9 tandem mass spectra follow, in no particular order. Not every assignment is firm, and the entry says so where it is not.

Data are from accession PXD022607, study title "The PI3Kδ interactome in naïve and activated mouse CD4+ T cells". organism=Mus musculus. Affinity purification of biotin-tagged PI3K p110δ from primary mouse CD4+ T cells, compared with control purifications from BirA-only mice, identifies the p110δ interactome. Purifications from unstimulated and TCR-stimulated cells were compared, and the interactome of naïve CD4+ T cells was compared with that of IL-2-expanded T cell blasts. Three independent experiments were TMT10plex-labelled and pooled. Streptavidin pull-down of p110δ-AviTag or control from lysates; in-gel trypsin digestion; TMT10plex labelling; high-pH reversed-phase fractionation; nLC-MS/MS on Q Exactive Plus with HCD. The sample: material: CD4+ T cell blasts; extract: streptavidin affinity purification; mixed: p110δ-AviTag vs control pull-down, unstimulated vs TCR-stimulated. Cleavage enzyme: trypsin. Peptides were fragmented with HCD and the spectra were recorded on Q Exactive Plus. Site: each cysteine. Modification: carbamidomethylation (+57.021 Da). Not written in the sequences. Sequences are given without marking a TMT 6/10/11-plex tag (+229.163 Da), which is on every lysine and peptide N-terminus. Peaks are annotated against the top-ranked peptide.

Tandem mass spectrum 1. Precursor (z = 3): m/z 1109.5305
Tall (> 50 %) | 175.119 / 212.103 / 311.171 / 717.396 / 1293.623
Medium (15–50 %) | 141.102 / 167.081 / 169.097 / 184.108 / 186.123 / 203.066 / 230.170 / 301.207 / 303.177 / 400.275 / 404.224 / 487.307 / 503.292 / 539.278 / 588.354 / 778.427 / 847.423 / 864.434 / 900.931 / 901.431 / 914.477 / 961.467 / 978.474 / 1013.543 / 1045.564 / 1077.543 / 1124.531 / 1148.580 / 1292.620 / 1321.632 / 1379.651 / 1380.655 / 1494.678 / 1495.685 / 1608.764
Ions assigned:
y1	175.119
y2	303.177
y3	404.224
y4	503.292
y7	847.423
y8	961.467
y9	1124.531
y11	1292.620
y12	1379.651
y13	1494.678
b1	301.207
b2	400.275
b3	487.307
b4	588.354
b5	717.396
b6	864.434
b7	978.474
b8	1077.543
b9	1148.580
b7-CH4SO	914.477
b8-CH4SO	1013.543
int PA-CO	141.102
int PA	169.097
int PN-CO	184.108
int DS	203.066
int PN	212.103
int PNV	311.171
int PNVLD	539.278
whole tag	230.170
y11 isotope	1293.623
y12 isotope	1380.655
y13 isotope	1495.685
Best match: AVSTEM(+15.99)NVAGDSPNVLDSPAYNSQEVTQR isolated at M+2 [fairly high, 95%]
Calculated monoisotopic mass: 3323.5779 Da
Backbone bonds with an ion: 19 of 28
Measured neutral mass: 3325.570 Da (M+2 peak)

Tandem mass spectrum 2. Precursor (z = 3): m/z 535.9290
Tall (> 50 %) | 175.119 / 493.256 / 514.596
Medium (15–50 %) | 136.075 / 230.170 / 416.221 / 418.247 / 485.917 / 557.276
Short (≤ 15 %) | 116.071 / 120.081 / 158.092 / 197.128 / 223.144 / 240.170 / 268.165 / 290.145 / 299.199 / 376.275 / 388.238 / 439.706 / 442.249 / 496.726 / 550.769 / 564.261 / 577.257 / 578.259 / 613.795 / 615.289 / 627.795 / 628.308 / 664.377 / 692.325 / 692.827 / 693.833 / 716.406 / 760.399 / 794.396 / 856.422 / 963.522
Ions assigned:
y1	175.119
y5	664.377
y8 2+	493.256
y9 2+	550.769
y10 2+	615.289
y1-NH3	158.092
b2-CH4SO	442.249
b3-CH4SO	557.276
b4-CH4SO	628.308
precursor-CH4SO 3+	514.596
immonium Y	136.075
whole tag	230.170
Best match: M(+15.99)EDALDNYVIR and a sodium ion in place of a proton (+21.982 Da), position not fixed by the fragments [fairly high, 90%]
Measured neutral mass: 1604.765 Da

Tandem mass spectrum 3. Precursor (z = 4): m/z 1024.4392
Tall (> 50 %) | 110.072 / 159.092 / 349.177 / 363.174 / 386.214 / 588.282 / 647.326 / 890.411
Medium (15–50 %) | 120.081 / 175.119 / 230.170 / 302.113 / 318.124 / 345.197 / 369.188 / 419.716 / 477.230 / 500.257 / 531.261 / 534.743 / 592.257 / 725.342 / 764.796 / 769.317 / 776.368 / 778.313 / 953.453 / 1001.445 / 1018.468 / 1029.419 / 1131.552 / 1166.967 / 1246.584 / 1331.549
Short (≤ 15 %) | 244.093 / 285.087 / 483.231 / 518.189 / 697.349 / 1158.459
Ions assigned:
y1	175.119
y3	386.214
y4	500.257
y5	647.326
y6	776.368
y7	890.411
y8	1018.468
y9	1131.552
y10	1246.584
b1	345.197
b3	531.261
b4	588.282
b5	725.342
b5 2+	363.174
b6 2+	419.716
b7	953.453
b7 2+	477.230
b8 2+	534.743
b9 2+	592.257
b12 2+	764.796
b18 2+	1166.967
b18 3+	778.313
b21 2+	1331.549
y3-NH3	369.188
y4-NH3	483.231
y8-NH3	1001.445
b18-NH3 2+	1158.459
a5	697.349
int EN	244.093
int DW	302.113
int TDWD	518.189
immonium H	110.072
immonium F	120.081
immonium W	159.092
whole tag	230.170
Best match: DGEGHLDDDDDDERENFEITDWDLQNEFNPNR isolated at M+1 [high, 99%]
Calculated monoisotopic mass: 4092.7321 Da
Backbone bonds with an ion: 20 of 31
Measured neutral mass: 4093.728 Da (M+1 peak)

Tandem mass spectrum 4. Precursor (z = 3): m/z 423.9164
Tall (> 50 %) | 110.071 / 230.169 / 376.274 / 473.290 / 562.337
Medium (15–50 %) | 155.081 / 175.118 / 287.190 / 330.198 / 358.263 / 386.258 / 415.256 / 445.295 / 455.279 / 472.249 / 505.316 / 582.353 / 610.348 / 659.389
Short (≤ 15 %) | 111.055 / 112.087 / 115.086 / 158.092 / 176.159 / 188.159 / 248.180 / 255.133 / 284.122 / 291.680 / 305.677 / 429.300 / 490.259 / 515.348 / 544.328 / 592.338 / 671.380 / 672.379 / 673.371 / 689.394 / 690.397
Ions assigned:
y1	376.274
y2	505.316
y3	562.337
y4	659.389
y4 2+	330.198
b1	287.190
b2	386.258
b3	473.290
b4	610.348
b4 2+	305.677
y3-H2O	544.328
b3-H2O	455.279
b4-H2O	592.338
b5-H2O	689.394
a2	358.263
a3	445.295
a4	582.353
int PG	155.081
int PGE	284.122
immonium H	110.071
whole tag	230.169
b5-H2O isotope	690.397
Best match: GVSHPGEK isolated at M+1 [high, 99%]
Calculated monoisotopic mass: 1267.7290 Da
Backbone bonds with an ion: 7 of 7
Measured neutral mass: 1268.727 Da (M+1 peak)

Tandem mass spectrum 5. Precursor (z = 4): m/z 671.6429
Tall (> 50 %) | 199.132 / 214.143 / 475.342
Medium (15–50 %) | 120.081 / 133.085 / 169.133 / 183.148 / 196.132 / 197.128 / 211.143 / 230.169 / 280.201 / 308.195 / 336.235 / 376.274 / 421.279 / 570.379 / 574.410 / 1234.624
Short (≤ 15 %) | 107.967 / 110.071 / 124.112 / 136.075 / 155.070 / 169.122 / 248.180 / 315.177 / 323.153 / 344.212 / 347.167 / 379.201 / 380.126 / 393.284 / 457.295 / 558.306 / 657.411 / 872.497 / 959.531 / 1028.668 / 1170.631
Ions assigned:
y1	376.274
y2	475.342
y3	574.410
y4 2+	336.235
y7	1028.668
b1	344.212
b2	457.295
b3	570.379
b4	657.411
b6	872.497
b7	959.531
b9	1234.624
b9-CH4SO	1170.631
int PPI	308.195
int PPII	421.279
immonium F	120.081
whole tag	230.169
Best match: NILSSQSM(+15.99)QPPIIPLFPVVK isolated at M+1 [fairly high, 95%]
Calculated monoisotopic mass: 2681.5596 Da
Backbone bonds with an ion: 12 of 19
Measured neutral mass: 2682.542 Da (M+1 peak)

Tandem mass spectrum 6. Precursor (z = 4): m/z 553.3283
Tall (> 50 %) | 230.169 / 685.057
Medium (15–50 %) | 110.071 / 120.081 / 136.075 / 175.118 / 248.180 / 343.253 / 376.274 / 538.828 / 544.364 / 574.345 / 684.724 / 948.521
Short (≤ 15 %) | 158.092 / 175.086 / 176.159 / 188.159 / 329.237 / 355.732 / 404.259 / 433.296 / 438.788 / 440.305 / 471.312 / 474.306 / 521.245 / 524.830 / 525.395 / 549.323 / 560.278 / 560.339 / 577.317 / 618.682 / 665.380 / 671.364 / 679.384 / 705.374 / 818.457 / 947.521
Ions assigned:
y1	376.274
y3	665.380
b1	329.237
b4 2+	474.306
b5 2+	538.828
b6 2+	574.345
y2-H2O	560.339
immonium F	120.081
whole tag	230.169
Best match: VKFNEALRESW(+15.99)K [medium, 75%]
Measured neutral mass: 2209.284 Da

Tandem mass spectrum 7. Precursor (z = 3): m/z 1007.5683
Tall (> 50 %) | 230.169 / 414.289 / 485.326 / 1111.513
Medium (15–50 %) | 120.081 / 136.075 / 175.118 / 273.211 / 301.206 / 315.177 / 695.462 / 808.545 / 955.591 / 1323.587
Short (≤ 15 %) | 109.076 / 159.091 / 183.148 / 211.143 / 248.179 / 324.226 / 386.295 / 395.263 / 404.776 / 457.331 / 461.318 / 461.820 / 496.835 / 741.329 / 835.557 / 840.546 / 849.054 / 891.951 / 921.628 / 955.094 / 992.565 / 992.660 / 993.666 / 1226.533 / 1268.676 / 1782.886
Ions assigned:
y1	175.118
y6	741.329
y10	1111.513
y11	1226.533
y12	1323.587
b1	301.206
b2	414.289
b3	485.326
b5	695.462
b6	808.545
b7	921.628
b8	992.660
b12 2+	849.054
b14 2+	955.094
b12-NH3 2+	840.546
a1	273.211
a2	386.295
a3	457.331
int PL-CO	183.148
int PL	211.143
int PLL	324.226
int LAPL	395.263
immonium F	120.081
whole tag	230.169
b14 2+ isotope	955.591
b8 isotope	993.666
Best match: ALAPLLLAFVTKPN(+0.98)GALETCSFAR isolated at M+1 [fairly high, 90%]
Calculated monoisotopic mass: 3018.6982 Da
Backbone bonds with an ion: 12 of 23
Measured neutral mass: 3019.683 Da (M+1 peak)

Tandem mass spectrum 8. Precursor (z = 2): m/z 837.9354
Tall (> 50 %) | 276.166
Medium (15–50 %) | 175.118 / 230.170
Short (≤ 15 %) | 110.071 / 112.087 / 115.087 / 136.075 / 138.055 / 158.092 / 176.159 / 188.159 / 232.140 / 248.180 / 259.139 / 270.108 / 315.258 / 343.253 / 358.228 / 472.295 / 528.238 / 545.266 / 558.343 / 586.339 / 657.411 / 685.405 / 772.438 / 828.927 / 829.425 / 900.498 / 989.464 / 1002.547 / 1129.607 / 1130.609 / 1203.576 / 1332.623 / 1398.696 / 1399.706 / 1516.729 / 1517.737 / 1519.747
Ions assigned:
y1	175.118
y2	276.166
y5	545.266
y9	989.464
b1	343.253
b2	472.295
b3	586.339
b4	685.405
b5	772.438
b6	900.498
b8	1129.607
b11	1398.696
y1-NH3	158.092
y2-NH3	259.139
y5-NH3	528.238
a1	315.258
a3	558.343
a4	657.411
precursor-NH3 2+	828.927
int PGD	270.108
immonium R-NH3	112.087
whole tag	230.170
precursor-NH3 2+ isotope	829.425
b8 isotope	1130.609
b11 isotope	1399.706
Best match: LENVSQTQPGDTR isolated at M+1 [high, 99%]
Calculated monoisotopic mass: 1672.8583 Da
Backbone bonds with an ion: 9 of 12
Measured neutral mass: 1673.856 Da (M+1 peak)

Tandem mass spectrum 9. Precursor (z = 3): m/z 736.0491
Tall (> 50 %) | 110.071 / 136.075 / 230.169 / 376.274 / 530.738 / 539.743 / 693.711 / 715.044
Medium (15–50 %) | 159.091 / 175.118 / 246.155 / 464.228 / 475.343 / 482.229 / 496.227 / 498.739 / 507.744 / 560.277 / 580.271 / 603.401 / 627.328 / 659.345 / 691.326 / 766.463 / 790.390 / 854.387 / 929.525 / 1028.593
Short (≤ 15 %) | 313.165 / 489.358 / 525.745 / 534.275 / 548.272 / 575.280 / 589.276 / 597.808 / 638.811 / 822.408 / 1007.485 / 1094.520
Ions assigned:
y1	376.274
y2	475.343
y3	603.401
y4	766.463
y5	929.525
y6	1028.593
b4	691.326
b5	854.387
b6 2+	496.227
b7 2+	539.743
b8 2+	589.276
b9 2+	638.811
b4-CH4SO	627.328
b5-CH4SO	790.390
b7-H2O 2+	530.738
b8-H2O 2+	580.271
immonium H	110.071
immonium Y	136.075
whole tag	230.169
Best match: AM(+15.99)NEYHSVVYYQVK isolated at M+1 [high, 99%]
Calculated monoisotopic mass: 2204.1342 Da
Backbone bonds with an ion: 10 of 13
Measured neutral mass: 2205.125 Da (M+1 peak)